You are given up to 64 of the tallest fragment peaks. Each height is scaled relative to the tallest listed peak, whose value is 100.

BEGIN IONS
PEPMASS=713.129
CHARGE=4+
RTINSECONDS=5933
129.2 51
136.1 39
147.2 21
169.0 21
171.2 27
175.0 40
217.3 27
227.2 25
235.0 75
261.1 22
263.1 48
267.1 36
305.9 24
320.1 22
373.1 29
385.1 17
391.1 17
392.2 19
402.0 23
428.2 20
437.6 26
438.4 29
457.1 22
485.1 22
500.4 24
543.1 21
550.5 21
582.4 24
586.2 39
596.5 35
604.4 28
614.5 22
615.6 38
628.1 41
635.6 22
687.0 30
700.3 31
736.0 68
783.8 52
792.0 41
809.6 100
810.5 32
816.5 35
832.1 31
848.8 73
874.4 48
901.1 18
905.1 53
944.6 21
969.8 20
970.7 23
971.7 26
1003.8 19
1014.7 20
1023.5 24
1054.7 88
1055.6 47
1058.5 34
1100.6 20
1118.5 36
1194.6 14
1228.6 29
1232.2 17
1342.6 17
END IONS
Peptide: QGALGDSLGLEILQIIKESQQQHGMR
Estimated probability: 0.99
Also possible: none in contention
Modified residues: none
Chemical formula: C121H205N37O40S
Calculated monoisotopic mass: 2848.4865 Da
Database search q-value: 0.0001
Source protein: Signal recognition particle subunit SRP68 (srp68.L, A6H8I5)
Residues: 26-51
Protein's organism: Xenopus laevis
Observed mass: 2848.487 Da
Order not shown by the fragments: Q1-L8, G9-L10, Q14-I16, S19-Q21, H23-M25
Fragment ions: 175.0 (y1); 500.4 (y4); 628.1 (y5); 971.7 (y8); 1100.6 (y9); 1228.6 (y10); 792.0 (y13++); 848.8 (y14++); 905.1 (y15++); 969.8 (y16++); 1054.7 (y18++); 169.0 (b2-NH3); 1023.5 (b11-H2O)

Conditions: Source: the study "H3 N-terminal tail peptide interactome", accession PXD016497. This sample is of Xenopus laevis origin. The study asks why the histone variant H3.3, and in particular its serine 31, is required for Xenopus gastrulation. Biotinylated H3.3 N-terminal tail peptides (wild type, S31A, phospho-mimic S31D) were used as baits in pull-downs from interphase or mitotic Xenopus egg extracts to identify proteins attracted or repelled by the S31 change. Experimental condition: material: egg extract; extract: biotinylated H3.3 N-terminal tail peptide pull-down, streptavidin beads. Digestion enzyme: trypsin. Which instrument and fragmentation? Orbitrap Fusion and HCD. Expect fragment mass errors of up to 0.5 m/z.